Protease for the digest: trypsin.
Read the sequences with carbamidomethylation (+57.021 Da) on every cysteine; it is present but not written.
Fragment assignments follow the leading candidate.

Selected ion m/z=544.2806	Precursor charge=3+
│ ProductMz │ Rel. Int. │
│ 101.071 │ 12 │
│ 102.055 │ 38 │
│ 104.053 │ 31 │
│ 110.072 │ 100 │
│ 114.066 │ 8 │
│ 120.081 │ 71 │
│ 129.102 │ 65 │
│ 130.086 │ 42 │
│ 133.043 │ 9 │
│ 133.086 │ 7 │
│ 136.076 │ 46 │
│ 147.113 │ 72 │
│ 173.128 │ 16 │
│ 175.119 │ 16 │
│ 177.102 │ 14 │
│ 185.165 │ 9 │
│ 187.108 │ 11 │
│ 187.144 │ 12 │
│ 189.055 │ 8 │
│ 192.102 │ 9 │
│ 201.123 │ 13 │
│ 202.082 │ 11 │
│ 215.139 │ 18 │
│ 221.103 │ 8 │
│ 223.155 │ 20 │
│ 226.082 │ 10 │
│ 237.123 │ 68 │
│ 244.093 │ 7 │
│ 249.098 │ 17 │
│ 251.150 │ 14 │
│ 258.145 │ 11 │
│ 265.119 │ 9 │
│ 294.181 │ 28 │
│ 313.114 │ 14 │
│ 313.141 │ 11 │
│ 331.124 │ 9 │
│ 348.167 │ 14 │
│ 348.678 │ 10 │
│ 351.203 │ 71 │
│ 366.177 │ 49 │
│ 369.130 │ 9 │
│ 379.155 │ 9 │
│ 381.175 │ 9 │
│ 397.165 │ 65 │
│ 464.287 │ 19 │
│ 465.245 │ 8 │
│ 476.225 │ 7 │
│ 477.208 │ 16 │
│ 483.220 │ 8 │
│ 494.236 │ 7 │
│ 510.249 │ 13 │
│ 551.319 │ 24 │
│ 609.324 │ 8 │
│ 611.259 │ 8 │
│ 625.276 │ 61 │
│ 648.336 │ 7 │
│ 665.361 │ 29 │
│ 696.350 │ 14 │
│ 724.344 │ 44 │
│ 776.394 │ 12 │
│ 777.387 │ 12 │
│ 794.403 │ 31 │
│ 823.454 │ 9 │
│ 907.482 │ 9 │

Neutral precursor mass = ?
The m/z less the proton mass (1.00728), all multiplied by 3, is 1629.820 Da.

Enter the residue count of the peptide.
Number of residues: 14.

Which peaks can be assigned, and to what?
y_1 at 147.113, y_2 at 294.181, y_3 at 351.203, y_4 at 464.287, y_5 at 551.319, y_6 at 665.361, y_7 at 794.403, y_8 at 907.482, b_3 at 397.165, b_4 at 510.249, b_5 at 625.276, b_5(2+) at 313.141, b_6 at 724.344, y_1-H2O at 129.102, y_1-NH3 at 130.086, y_6-NH3 at 648.336, y_7-H2O at 776.394, y_11-NH3(2+) at 609.324, b_3-H2O at 379.155, a_6 at 696.350, int SL-CO at 173.128, int SL at 201.123, int NS at 202.082, int HI-CO at 223.155, int EN-H2O at 226.082, int EN at 244.093, int HI at 251.150, int SLG at 258.145, int ENS-H2O at 313.114, int ENS at 331.124, int HID at 366.177, int HIDV at 465.245, int QHID at 494.236, Imm-Q at 101.071, Imm-E at 102.055, Imm-M at 104.053, Imm-H at 110.072, Imm-F at 120.081

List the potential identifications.
MQHIDVLENSLGFK
Estimated confidence: 99%
Also possible: nothing close

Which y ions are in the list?
y1, y2, y3, y4, y5, y6, y7 and y8.

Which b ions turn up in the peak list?
b3, b4, b5 and b6.

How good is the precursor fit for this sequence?
The calculated m/z equals 544.2801; accordingly, the error equals +0.9 ppm.

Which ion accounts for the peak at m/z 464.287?
The signal at m/z 464.287 is annotated y_4: the last 4 residues (LGFK), charge 1+.